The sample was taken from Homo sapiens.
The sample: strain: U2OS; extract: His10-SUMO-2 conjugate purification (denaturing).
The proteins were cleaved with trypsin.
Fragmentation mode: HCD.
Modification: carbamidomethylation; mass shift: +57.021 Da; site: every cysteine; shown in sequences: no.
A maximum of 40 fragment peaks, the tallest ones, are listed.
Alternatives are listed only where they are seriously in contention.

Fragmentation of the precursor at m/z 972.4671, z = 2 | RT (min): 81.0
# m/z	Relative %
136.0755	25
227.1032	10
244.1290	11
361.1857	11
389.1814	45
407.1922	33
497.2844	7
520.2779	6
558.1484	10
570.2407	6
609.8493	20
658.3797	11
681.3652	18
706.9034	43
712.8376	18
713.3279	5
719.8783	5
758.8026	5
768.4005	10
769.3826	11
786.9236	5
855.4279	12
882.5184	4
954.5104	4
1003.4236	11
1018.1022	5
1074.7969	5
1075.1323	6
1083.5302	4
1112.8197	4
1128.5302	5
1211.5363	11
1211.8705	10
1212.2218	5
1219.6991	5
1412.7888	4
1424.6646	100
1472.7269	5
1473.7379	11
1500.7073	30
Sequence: (+43.01)-ISYIPDEEVSSPSPPQR
Estimated probability: 99%
PTMs: carbamylation on the N-terminus
Calculated mass: 1942.9272 Da
Mass error: -3.9 ppm
Intensity explained: 56%
Protein match: Insulin-like growth factor 2 mRNA-binding protein 2 (IGF2BP2, Q9Y6M1)
Location: 152-168
Neutral mass: 1942.920 Da
Interpreted peaks:
Imm-Y	136.0755
b2	244.1290
b3-H2O	389.1814
b3	407.1922
y4	497.2844
b4	520.2779
PDEEV internal	570.2407
y6	681.3652
y13 2+	712.8376
y7	768.4005
y14 2+	769.3826
y8	855.4279
y9	954.5104
y10	1083.5302
y13	1424.6646